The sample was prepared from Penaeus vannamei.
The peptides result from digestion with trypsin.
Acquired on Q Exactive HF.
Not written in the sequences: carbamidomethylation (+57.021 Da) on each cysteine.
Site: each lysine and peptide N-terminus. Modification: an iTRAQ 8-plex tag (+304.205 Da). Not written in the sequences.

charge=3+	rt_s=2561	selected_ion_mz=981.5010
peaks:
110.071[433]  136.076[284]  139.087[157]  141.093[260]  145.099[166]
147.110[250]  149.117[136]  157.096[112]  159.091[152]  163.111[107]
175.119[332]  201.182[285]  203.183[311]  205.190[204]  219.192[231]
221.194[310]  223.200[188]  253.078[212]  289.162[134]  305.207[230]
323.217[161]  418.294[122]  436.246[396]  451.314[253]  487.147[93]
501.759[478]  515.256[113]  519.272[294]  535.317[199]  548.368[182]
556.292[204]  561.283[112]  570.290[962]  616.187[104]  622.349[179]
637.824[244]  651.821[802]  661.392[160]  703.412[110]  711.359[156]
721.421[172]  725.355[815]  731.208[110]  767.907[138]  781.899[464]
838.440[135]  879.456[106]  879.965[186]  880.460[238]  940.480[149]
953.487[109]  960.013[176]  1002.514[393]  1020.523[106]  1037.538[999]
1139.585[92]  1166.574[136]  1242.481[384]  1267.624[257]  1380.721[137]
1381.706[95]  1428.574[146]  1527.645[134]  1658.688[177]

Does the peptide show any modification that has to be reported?
None.

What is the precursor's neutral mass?
Applying (m/z − 1.00728) × 3 yields 2941.481 Da.

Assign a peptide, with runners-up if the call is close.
{"RAEPEDHYFLLTEPPLNTPENR": "99%"}

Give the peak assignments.
110.071: imm. H; 136.076: imm. Y; 175.119: y1; 289.162: y2; 501.759: b6²⁺; 515.256: y4; 519.272: y9²⁺; 561.283: b7-H2O²⁺; 570.290: b7²⁺; 651.821: b8²⁺; 661.392: b3; 725.355: b9²⁺; 781.899: b10²⁺; 838.440: b11²⁺; 879.965: b12-H2O²⁺; 880.460: b12-NH3²⁺; 940.480: y8; 953.487: b13²⁺; 1002.514: b6; 1037.538: y9; 1139.585: b7; 1166.574: y10; 1267.624: y11; 1380.721: y12

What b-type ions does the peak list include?
b3, b6, b7, b8, b9, b10, b11 and b13.

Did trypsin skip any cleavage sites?
1 skipped, after R1.

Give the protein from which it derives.
Actin-related protein 3 (C7M84_008669, A0A423T941), residues 158 to 179.

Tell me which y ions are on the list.
y1, y2, y4, y8, y9, y10, y11 and y12.